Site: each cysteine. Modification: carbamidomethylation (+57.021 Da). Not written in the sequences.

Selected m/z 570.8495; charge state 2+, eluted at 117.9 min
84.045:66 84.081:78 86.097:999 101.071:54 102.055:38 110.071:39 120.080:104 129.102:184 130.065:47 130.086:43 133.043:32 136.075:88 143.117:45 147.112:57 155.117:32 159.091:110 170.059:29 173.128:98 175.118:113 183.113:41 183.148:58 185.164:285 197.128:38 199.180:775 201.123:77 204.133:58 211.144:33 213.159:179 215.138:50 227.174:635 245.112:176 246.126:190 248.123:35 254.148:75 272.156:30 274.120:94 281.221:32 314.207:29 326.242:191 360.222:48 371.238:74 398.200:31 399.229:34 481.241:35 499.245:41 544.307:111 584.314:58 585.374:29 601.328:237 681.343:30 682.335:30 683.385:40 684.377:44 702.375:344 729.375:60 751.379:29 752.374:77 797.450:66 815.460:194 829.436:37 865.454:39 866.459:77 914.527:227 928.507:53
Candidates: {"LIVLTGPSGVGK": "45%", "LIVITGPSGVGK": "45%"}
Measured neutral mass: 1139.684 Da
Fragment annotation (top candidate): imm. K-NH3 (84.081); imm. L/I (86.097); y1-H2O (129.102); y1-NH3 (130.086); y1 (147.112); int. IV-CO (185.164); int. LT-H2O (197.128); a2 (199.180); y2 (204.133); int. IV (213.159); int. LT (215.138); b2 (227.174); int. VLT (314.207); b3 (326.242); y4 (360.222); int. PSGVG (398.200); y9-H2O++ (399.229); y6 (544.307); y7 (601.328); y8 (702.375); y9-H2O (797.450); y9 (815.460); y10 (914.527)

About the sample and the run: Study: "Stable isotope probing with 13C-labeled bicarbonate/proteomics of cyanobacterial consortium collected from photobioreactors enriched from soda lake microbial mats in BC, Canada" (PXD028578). Sample details: organism: cyanobacterial consortium (Candidatus Phormidium alkaliphilum with heterotrophic bacteria); material: cell pellet; treatment: 13C-bicarbonate (2% 13C); setting: stirred photobioreactor, 16:8 h light:dark. Digestion protease: trypsin. Measured on Q Exactive (HCD).